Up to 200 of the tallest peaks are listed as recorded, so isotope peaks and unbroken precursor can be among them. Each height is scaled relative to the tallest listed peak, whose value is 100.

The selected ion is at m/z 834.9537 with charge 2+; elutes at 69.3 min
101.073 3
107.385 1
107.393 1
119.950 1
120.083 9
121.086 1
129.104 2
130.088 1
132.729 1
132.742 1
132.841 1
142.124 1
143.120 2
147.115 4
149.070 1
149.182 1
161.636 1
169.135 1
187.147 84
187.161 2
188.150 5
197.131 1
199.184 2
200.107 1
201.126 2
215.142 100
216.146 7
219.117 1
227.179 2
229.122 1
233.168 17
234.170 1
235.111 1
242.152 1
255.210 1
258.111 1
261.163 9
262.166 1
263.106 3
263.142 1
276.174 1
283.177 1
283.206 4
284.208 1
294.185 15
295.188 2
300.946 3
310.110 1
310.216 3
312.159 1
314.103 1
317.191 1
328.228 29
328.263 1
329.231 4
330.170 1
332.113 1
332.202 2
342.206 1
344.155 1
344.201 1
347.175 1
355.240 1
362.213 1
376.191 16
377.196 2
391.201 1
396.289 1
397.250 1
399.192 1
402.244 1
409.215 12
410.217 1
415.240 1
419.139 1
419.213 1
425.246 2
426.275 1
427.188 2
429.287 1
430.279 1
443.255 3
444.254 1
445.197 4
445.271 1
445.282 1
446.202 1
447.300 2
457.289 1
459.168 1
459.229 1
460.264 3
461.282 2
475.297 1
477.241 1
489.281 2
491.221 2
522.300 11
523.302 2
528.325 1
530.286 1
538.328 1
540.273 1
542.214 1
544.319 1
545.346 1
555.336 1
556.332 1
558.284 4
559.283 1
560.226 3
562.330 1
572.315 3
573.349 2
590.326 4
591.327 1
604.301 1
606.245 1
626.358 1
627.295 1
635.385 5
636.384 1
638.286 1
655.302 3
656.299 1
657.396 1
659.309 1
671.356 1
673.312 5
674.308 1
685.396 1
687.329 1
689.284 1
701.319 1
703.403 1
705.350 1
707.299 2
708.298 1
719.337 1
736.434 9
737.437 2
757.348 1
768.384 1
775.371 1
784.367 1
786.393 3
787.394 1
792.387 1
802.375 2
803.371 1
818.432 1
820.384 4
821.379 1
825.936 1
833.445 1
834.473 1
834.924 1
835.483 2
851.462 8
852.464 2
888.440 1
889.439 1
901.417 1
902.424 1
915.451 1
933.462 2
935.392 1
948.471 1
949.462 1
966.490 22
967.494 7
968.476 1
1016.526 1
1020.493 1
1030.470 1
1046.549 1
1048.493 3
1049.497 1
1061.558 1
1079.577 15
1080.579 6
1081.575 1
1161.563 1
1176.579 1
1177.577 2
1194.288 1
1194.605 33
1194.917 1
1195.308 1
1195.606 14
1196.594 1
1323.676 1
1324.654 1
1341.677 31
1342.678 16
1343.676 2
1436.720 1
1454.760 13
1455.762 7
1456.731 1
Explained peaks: y1 (147.115), y2 (294.185), y3 (409.215), y4 (522.300), y5 (635.385), y6 (736.434), y7 (851.462), y8 (966.490), y9 (1079.577), y10 (1194.605), y11 (1341.677), y12 (1454.760), b2 (215.142), b3 (328.228), b4 (475.297), b5 (590.326), b8 (933.462), y1-H2O (129.104), y1-NH3 (130.088), y2-H2O (276.174), y3-H2O (391.201), y8-NH3 (949.462), y9-H2O (1061.558), y10-NH3 (1177.577), y11-H2O (1323.676), y11-NH3 (1324.654), b2-H2O (197.131), b3-H2O (310.216), b4-H2O (457.289), b5-H2O (572.315), b6-H2O (685.396), b8-H2O (915.451), a2 (187.147), a4 (447.300), a5 (562.330), int LL-CO (199.184), int DI-CO (201.126), int LL (227.179), int DI (229.122), int LF-CO (233.168), int FD-CO (235.111), int LF (261.163), int FD (263.106), int DTL-H2O (312.159), int DDT-H2O (314.103), int DTL (330.170), int DDT (332.113), int LLD (342.206), int LFD (376.191), int DTLL (443.255), int IDDT (445.197), int LLFD (489.281), int FDID (491.221), F immonium (120.083), F immonium 13C (121.086), a2 13C (188.150), b2 13C (216.146), int LF-CO 13C (234.170), int LF 13C (262.166), y2 13C (295.188), b3 13C (329.231), int LFD 13C (377.196), y3 13C (410.217), int DTLL 13C (444.254), int IDDT 13C (446.202), y4 13C (523.302), b5 13C (591.327), y5 13C (636.384), y6 13C (737.437), y7 13C (852.464), y8 13C (967.494), y9 13C (1080.579), y9 13C2 (1081.575), y10 13C (1195.606), y11 13C (1342.678), y11 13C2 (1343.676), y12 13C (1455.762)
Suggested sequence: TLLFDIDDTLLDFK
How sure: high
Modified residues: none; Chemical formula: C78H121N15O25; Precursor error: +16.2 ppm; Backbone bonds with an ion: 12 of 13; Measured neutral mass: 1667.893 Da

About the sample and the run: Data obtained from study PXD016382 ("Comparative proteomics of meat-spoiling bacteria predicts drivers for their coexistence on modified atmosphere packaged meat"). Sample details: material: bacterial cells; medium: meat simulation medium; time: exponential growth phase. enzyme=trypsin. Fragmentation was carried out by HCD, with Q Exactive HF-X as the instrument.